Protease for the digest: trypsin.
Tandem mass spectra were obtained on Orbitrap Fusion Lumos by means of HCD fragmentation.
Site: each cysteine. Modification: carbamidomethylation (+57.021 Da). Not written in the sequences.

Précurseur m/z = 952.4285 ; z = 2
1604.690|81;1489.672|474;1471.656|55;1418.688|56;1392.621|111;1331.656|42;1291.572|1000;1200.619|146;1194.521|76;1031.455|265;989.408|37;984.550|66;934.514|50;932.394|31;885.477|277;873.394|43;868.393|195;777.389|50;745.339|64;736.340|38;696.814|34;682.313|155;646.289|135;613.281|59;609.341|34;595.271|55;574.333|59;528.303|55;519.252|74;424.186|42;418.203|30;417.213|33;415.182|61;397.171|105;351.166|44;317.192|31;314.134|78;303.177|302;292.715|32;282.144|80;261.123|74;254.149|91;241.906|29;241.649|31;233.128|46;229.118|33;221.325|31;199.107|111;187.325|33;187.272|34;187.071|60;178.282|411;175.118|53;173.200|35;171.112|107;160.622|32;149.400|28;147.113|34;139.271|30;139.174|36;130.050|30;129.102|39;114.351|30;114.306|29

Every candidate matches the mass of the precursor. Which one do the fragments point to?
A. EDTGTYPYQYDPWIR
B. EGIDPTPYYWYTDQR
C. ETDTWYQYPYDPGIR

B. Counting the matched b and y ions gives 1 for A, 19 for B and 1 for C.

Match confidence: 99%
Ions assigned: 171.112 (int GI), 175.118 (y1), 187.071 (b2), 199.107 (int PT), 229.118 (int ID), 233.128 (int PY-CO), 261.123 (int PY), 282.144 (b3-H2O), 303.177 (y2), 314.134 (int DPT), 397.171 (b4-H2O), 415.182 (b4), 418.203 (y3), 424.186 (int PYY), 519.252 (y4), 595.271 (b6-H2O), 613.281 (b6), 646.289 (y9^2+), 682.313 (y5), 696.814 (y10^2+), 736.340 (y11-H2O^2+), 745.339 (y11^2+), 868.393 (y6), 873.394 (b8), 1031.455 (y7), 1194.521 (y8), 1291.572 (y9), 1392.621 (y10), 1471.656 (y11-H2O), 1489.672 (y11), 1604.690 (y12)